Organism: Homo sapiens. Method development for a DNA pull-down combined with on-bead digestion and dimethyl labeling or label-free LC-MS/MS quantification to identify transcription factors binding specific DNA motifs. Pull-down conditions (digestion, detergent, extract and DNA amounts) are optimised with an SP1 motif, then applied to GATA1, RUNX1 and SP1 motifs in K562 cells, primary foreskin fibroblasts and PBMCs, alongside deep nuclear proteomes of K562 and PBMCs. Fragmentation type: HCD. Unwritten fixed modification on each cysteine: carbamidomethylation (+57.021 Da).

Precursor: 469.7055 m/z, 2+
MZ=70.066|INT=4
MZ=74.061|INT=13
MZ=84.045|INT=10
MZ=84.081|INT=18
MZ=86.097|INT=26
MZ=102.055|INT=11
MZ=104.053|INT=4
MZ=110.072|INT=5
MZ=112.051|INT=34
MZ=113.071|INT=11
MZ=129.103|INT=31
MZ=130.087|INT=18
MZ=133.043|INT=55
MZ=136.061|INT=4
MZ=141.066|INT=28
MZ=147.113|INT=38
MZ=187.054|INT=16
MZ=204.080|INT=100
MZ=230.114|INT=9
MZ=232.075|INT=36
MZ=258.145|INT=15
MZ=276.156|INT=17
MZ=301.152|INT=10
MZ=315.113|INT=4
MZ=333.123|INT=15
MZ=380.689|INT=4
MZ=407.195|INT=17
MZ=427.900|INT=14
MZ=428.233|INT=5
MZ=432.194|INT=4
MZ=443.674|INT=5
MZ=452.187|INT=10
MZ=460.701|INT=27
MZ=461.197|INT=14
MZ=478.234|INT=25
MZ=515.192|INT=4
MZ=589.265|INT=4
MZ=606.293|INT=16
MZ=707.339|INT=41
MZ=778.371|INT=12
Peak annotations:
- y1 +K, 147.113
- y2 +E, 276.156
- y3 +M, 407.195
- y4 +A, 478.234
- y5 +Q, 606.293
- y6 +T, 707.339
- y7 +A, 778.371
- b2 +CA, 232.075
- b3 +T, 333.123
- y1-H2O, 129.103
- y1-NH3, 130.087
- y2-H2O, 258.145
- y5-NH3, 589.265
- y7-H2O 2+, 380.689
- b3-H2O, 315.113
- b5-NH3, 515.192
- a1, 133.043
- a2, 204.080
- prec-H2O 2+, 460.701
- prec-NH3 2+, 461.197
- internal TQ, 230.114
- internal ATQ, 301.152
- internal TQAM, 432.194
- imm. T, 74.061
- imm. E-H2O, 84.045
- imm. K-NH3, 84.081
- imm. E, 102.055
- imm. M, 104.053
Sequences that fit:
* CATQAMEK (0.90)
Modifications: only the fixed ones | Formula: C36H63N11O14S2 | Theoretical neutral mass: 937.3997 Da | From protein: Dynein light chain 2, cytoplasmic (DYNLL2, Q96FJ2) | Organism: Homo sapiens